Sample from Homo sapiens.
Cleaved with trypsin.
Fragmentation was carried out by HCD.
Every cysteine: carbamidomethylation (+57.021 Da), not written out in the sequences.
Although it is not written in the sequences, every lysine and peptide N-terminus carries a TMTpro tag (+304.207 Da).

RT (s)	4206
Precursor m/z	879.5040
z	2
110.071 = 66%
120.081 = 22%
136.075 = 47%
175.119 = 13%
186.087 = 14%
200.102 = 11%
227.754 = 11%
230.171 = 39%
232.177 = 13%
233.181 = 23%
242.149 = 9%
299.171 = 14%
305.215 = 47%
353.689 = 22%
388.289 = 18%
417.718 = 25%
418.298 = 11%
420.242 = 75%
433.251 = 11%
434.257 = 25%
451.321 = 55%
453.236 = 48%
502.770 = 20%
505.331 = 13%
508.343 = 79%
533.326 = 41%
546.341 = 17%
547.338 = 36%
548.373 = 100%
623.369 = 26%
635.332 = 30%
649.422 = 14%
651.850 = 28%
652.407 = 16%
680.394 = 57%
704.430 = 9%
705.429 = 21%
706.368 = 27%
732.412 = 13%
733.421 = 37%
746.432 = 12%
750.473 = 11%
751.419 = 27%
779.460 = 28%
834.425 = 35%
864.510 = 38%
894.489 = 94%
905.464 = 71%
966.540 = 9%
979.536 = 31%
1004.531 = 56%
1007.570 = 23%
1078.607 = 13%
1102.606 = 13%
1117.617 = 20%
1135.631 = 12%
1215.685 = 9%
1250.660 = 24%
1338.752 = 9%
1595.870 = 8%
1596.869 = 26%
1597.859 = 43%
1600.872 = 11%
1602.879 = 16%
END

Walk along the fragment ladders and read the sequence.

For precursor m/z 879.5040 and charge 2+: neutral mass 1756.993 Da.

We read the y series from the C-terminus, starting from water plus a proton (19.018):
y1 451.321: +432.303 = K(+304.21)
y2 508.343: +57.022 = G
y3 623.369: +115.026 = D
y4 751.419: +128.050 = Q
y5 864.510: +113.091 = L/I
y6 979.536: +115.026 = D
y7 1078.607: +99.071 = V
y9 1338.752: +260.145 = a gap (could be F + L/I, in either order)
Remaining mass between the last y ion and MH+: 419.25 = D with the terminal +304.21

b-ion series, N-terminus onward, starting at 1.007 (a proton):
b1 420.242: +419.235 = D with the terminal +304.21
b2 533.326: +113.084 = L/I
b3 680.394: +147.068 = F
b4 779.460: +99.066 = V
b5 894.489: +115.029 = D
b6 1007.570: +113.081 = L/I
b7 1135.631: +128.061 = Q
b8 1250.660: +115.029 = D
Delta mass, final b ion to full peptide (MH+ minus water): 489.33 = a gap (could be G + K(+304.21), in either order)

The assignment is DLFVDIQDGK, and calculation gives its mass as 1756.986 Da. Telling L from I takes more than these masses.

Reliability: confident, 99%
Annotation:
120.08 F immonium
242.15 IQ internal
305.22 whole tag
420.24 b1
451.32 y1
505.33 a2
508.34 y2
533.33 b2
623.37 y3
680.39 b3
733.42 y4-18
751.42 y4
779.46 b4
864.51 y5
894.49 b5
979.54 y6
1007.57 b6
1078.61 y7
1117.62 b7-18
1135.63 b7
1250.66 b8
1338.75 y9